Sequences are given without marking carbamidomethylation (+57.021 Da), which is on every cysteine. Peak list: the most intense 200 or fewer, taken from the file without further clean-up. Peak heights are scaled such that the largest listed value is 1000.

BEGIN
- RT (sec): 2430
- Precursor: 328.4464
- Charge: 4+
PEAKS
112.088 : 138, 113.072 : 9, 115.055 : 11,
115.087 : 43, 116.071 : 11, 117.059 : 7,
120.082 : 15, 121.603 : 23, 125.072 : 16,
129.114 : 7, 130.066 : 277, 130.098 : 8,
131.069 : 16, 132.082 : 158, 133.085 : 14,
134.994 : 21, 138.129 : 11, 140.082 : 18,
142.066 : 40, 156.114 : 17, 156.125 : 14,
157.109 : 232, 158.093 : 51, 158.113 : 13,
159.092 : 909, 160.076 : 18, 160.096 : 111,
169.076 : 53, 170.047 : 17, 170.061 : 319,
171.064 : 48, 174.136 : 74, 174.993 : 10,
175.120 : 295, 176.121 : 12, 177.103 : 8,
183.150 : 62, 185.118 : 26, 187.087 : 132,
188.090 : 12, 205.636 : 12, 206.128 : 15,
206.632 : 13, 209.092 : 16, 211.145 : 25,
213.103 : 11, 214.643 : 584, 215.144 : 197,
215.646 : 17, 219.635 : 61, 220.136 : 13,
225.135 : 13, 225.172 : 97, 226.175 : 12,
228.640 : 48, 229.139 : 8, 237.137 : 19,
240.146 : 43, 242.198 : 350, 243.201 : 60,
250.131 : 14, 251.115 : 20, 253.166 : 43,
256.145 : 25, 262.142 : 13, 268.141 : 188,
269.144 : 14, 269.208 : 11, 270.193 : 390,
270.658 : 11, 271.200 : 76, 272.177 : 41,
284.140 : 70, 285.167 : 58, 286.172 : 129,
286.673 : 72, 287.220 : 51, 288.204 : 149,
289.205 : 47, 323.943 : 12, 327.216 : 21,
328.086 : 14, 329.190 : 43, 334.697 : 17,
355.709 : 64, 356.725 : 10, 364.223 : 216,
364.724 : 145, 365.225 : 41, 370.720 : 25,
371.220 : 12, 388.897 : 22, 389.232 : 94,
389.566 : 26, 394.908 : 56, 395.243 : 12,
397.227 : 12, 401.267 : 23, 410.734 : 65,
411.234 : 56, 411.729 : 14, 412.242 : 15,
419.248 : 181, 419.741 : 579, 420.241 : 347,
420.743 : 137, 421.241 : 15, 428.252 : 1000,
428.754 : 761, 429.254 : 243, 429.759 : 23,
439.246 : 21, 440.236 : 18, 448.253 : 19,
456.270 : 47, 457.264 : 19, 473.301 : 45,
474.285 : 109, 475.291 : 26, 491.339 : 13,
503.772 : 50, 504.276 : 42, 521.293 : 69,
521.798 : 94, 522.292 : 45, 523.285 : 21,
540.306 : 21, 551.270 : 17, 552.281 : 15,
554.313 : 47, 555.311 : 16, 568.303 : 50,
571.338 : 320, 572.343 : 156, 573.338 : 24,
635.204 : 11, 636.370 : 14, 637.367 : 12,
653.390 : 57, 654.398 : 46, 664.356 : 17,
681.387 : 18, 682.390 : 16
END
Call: RLWQRPWLR
Confidence in the match: 0.99
Calculated monoisotopic mass: 1309.7520 Da; Error: +3.4 ppm; Matched intensity: 68%; Cleavages seen: 7 of 8; Protein match: 2-oxoglutarate and iron-dependent oxygenase domain-containing protein 3 (OGFOD3, Q6PK18); Position in protein: 37-45; Order not fixed by the main ion series: R1-L2
Annotation:
112.088	immonium R-NH3
129.114	a(1)
157.109	y(1)-H2O
158.093	y(1)-NH3
158.113	y(1)-H2O isotope
159.092	immonium W
160.096	immonium W isotope
175.120	y(1)
219.635	b(3)-H2O^2
220.136	b(3)-H2O^2 isotope
228.640	b(3)^2
229.139	b(3)^2 isotope
242.198	a(2)
243.201	a(2) isotope
253.166	b(2)-NH3
256.145	int. PW-CO
270.193	b(2)
271.200	b(2) isotope
284.140	int. PW
285.167	int. QR
286.172	y(4)^2
286.673	y(4)^2 isotope
288.204	y(2)
289.205	y(2) isotope
323.943	parent-H2O^4
355.709	y(5)-NH3^2
364.223	y(5)^2
364.724	y(5)^2 isotope
365.225	y(5)^2 2nd isotope
370.720	b(5)^2
371.220	b(5)^2 isotope
397.227	int. PWL
410.734	b(6)-NH3^2
411.234	b(6)-NH3^2 isotope
419.248	b(6)^2
419.741	y(6)-NH3^2
420.241	y(6)-NH3^2 isotope
420.743	y(6)-NH3^2 2nd isotope
421.241	y(6)-NH3^2 3rd isotope
428.252	y(6)^2
428.754	y(6)^2 isotope
429.254	y(6)^2 2nd isotope
429.759	y(6)^2 3rd isotope
439.246	b(3)-NH3
456.270	b(3)
474.285	y(3)
475.291	y(3) isotope
503.772	b(7)-NH3^2
504.276	b(7)-NH3^2 isotope
521.293	y(7)^2
554.313	y(4)-NH3
555.311	y(4)-NH3 isotope
568.303	int. WQRP
571.338	y(4)
572.343	y(4) isotope

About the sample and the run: Derived from Homo sapiens. The peptide ions were fragmented by HCD.